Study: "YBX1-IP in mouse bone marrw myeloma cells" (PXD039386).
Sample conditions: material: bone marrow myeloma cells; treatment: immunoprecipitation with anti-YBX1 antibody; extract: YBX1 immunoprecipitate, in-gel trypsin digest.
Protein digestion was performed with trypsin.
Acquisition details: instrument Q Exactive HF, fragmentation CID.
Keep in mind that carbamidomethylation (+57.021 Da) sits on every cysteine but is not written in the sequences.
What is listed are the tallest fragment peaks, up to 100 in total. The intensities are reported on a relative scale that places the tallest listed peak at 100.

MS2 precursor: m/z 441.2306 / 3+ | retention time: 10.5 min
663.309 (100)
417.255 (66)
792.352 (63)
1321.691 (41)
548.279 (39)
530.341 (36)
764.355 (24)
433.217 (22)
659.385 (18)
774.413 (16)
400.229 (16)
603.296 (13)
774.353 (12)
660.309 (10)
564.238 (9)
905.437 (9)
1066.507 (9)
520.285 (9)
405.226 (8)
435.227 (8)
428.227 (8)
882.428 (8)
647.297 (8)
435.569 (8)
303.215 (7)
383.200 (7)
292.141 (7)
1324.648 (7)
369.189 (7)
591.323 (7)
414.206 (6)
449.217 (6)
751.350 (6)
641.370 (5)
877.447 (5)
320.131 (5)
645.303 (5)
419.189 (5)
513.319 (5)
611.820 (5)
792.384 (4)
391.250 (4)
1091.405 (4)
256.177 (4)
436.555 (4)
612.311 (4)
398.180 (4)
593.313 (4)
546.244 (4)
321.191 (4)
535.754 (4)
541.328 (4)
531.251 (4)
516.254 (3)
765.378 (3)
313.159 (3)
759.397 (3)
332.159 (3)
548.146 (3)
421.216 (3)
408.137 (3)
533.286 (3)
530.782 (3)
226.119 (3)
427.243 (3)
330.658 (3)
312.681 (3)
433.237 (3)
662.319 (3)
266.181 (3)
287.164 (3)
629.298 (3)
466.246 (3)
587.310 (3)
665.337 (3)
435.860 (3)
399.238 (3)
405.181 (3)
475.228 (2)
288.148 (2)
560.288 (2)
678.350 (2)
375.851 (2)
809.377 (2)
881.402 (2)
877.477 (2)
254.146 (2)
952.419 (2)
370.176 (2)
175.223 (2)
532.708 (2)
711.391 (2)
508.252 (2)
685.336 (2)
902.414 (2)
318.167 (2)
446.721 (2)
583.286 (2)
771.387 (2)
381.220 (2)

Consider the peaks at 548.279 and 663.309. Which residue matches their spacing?
For a gap of 115.030, the match is aspartate (D), with residue mass 115.027.

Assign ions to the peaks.
ion	m/z
y(2) +KR	303.22
y(3) +N	417.26
y(4) +I	530.34
y(5) +E	659.39
y(6) +D	774.41
y(8) +YE	1066.51
y(9)²⁺ +R	611.82
b(2) +VR	256.18
b(4) +YE	548.28
b(5) +D	663.31
b(5)²⁺	332.16
b(6) +E	792.35
b(7) +I	905.44
y(3)-NH3	400.23
y(4)-NH3	513.32
y(5)-H2O	641.37
y(5)-H2O²⁺	321.19
y(9)-NH3²⁺	603.30
b(4)-NH3	531.25
b(5)-H2O	645.30
b(6)-H2O	774.35
a(3)	391.25
a(4)	520.29
a(6)	764.36
a(7)	877.45
precursor-H2O³⁺	435.23
precursor	1321.69
internal-YED	408.14
internal-RYE	449.22
internal-RYED	564.24

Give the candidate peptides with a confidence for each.
1. VRYEDEINKR | 0.99